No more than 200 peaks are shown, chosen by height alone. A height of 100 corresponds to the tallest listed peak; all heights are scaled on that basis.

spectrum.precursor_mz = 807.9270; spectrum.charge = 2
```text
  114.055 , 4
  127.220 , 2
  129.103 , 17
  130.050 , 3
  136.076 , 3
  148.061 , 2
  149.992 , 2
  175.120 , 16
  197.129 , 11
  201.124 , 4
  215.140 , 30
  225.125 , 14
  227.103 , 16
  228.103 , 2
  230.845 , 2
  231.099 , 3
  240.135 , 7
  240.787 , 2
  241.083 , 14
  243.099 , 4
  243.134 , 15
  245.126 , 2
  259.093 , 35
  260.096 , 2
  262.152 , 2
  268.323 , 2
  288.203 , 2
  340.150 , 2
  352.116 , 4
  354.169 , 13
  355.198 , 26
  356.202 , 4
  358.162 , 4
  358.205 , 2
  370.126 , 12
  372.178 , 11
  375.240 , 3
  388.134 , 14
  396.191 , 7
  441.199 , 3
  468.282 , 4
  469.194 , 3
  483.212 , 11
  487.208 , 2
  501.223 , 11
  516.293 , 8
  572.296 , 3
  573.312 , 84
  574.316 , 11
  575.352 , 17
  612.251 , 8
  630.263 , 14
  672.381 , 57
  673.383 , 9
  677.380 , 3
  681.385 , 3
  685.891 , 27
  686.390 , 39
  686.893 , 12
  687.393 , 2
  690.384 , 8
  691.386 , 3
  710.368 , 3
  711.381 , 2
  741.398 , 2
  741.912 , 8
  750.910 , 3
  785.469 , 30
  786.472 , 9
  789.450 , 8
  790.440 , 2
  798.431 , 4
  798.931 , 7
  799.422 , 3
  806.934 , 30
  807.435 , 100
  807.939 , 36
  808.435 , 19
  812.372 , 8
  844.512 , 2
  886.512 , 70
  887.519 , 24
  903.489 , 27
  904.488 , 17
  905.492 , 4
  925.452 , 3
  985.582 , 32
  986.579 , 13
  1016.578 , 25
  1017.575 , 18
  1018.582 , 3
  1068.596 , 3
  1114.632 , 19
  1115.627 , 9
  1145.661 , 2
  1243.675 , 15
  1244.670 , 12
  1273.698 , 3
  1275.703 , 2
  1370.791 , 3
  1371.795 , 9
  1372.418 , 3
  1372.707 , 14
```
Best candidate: ELEEEVTLVGNNLR (secure, 99%)
PTMs: none
Molecular formula: C68H115N19O26
Calculated mass: 1613.8261 Da
Precursor error: +8.3 ppm
Explained intensity: 52%
Protein's organism: Nematostella vectensis
Observed mass: 1613.839 Da
Marked peaks:
y1+: 175.120
y2+: 288.203
y4+: 516.293
y5+: 573.312
y6+: 672.381
y7+: 785.469
y8+: 886.512
y9+: 985.582
y10+: 1114.632
y11+: 1243.675
y12+: 1372.707
b2+: 243.134
b3+: 372.178
b4+: 501.223
b5+: 630.263
b2-H2O+: 225.125
b3-H2O+: 354.169
b4-H2O+: 483.212
b5-H2O+: 612.251
b7-H2O+: 812.372
b8-H2O+: 925.452
a2+: 215.140
prec-NH3++: 799.422
internal-VT: 201.124
internal-EE-CO: 231.099
internal-EE-H2O: 241.083
internal-EE: 259.093
internal-EEV-H2O: 340.150
internal-EEV: 358.162
internal-EEE-H2O: 370.126
internal-EEE: 388.134
internal-EEEV: 487.208
internal-EE M+1: 260.096
y5+ M+1: 574.316
y6+ M+1: 673.383
y7+ M+1: 786.472
y8+ M+1: 887.519
y9+ M+1: 986.579
y10+ M+1: 1115.627
y11+ M+1: 1244.670

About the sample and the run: Sample source (organism): Nematostella vectensis. Sample conditions: material: whole polyps (3 females pooled); strain: North Carolina population; treatment: control (20 °C, normal conditions). enzyme=trypsin. Acquisition details: instrument Q Exactive, fragmentation HCD.